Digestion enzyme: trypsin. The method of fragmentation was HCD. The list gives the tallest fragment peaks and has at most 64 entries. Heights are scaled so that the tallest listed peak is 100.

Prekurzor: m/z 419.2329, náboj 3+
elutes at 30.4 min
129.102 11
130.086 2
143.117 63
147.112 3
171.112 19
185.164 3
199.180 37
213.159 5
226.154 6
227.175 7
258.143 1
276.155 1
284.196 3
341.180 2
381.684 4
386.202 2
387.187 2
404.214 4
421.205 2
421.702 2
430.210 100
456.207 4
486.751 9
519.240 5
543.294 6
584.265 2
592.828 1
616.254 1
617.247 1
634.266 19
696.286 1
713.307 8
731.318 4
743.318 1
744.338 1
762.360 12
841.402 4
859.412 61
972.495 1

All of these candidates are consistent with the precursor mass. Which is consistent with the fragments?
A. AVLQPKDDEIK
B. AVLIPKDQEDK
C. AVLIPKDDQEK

Answer: C

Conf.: very strong, 99%
Interpreted peaks: [(147.112, "y1+"), (276.155, "y2+"), (404.214, "y3+"), (519.240, "y4+"), (634.266, "y5+"), (762.360, "y6+"), (381.684, "y6++"), (859.412, "y7+"), (430.210, "y7++"), (972.495, "y8+"), (486.751, "y8++"), (543.294, "y9++"), (592.828, "y10++"), (171.112, "b2+"), (284.196, "b3+"), (129.102, "y1-H2O+"), (130.086, "y1-NH3+"), (258.143, "y2-H2O+"), (386.202, "y3-H2O+"), (387.187, "y3-NH3+"), (616.254, "y5-H2O+"), (841.402, "y7-H2O+"), (421.205, "y7-H2O++"), (143.117, "a2+"), (185.164, "VL-CO internal"), (199.180, "LI-CO internal"), (213.159, "VL internal"), (226.154, "PK internal"), (227.175, "LI internal"), (341.180, "PKD internal"), (456.207, "PKDD internal"), (584.265, "PKDDQ internal"), (713.307, "PKDDQE internal")]